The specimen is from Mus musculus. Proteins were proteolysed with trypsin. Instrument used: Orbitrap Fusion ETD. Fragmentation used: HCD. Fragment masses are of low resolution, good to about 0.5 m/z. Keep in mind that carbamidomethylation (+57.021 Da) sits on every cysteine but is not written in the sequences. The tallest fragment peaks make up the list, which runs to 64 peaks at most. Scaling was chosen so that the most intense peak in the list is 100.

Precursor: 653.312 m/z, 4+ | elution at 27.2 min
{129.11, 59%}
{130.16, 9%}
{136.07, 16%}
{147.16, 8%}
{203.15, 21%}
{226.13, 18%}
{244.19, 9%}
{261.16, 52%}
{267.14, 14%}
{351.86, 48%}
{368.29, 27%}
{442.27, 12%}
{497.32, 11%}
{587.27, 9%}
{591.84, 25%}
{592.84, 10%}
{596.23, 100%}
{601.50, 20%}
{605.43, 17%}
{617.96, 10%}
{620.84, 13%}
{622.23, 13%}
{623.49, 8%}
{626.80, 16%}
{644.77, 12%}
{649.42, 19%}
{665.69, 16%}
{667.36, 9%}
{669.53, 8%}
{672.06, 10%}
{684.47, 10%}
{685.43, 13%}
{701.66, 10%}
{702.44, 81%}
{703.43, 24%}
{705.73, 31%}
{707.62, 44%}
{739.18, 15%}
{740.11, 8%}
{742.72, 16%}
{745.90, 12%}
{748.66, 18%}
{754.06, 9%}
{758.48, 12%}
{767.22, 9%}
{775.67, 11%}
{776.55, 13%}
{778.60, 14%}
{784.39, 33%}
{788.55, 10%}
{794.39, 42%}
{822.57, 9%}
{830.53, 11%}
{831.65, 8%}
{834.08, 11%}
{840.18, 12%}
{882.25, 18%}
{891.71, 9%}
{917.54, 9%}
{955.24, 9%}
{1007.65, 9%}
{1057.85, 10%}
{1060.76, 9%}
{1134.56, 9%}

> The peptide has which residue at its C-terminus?
That is lysine (K).

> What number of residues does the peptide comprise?
The peptide has 24 residues.

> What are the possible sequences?
MVHETSYSAQFKGEANKPSAADNK (confident, 99%)

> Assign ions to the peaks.
| m/z | ion |
|---|---|
| 702.44 | y7 |
| 129.11 | y1-H2O |
| 261.16 | y2 |
| 351.86 | y7^2+ |
| 794.39 | y22^3+ |
| 784.39 | b22^3+ |
| 705.73 | b12^2+ or y20^3+ |
| 368.29 | b3 |
| 703.43 | y7 isotope |
| 203.15 | a2 |
| 601.50 | y12^2+ |
| 882.25 | y17^2+ or b16-H2O^2+ |
| 748.66 | y21^3+ |
| 605.43 | y6 |
| 136.07 | imm(Y) |
| 665.69 | y13^2+ |
| 739.18 | y14^2+ |
| 685.43 | b6 |
| 497.32 | b4 |
| 830.53 | y8 |
| 834.08 | b15^2+ |
| 1057.85 | y20^2+ |
| 672.06 | y19^3+ |
| 684.47 | y7-H2O |
| 917.54 | b8-H2O |
| 244.19 | y2-NH3 |
| 667.36 | b6-H2O |
| 587.27 | y6-H2O |
| 1134.56 | b10 |
| 147.16 | y1 |

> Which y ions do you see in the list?
y1, y2, y6, y7, y8, y12, y13, y14, y19, y20, y21 and y22.

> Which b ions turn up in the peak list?
b3, b4, b6, b10, b15 and b22.

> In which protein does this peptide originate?
Microtubule-associated protein 6 (Map6, Q7TSJ2), residues 459 to 482.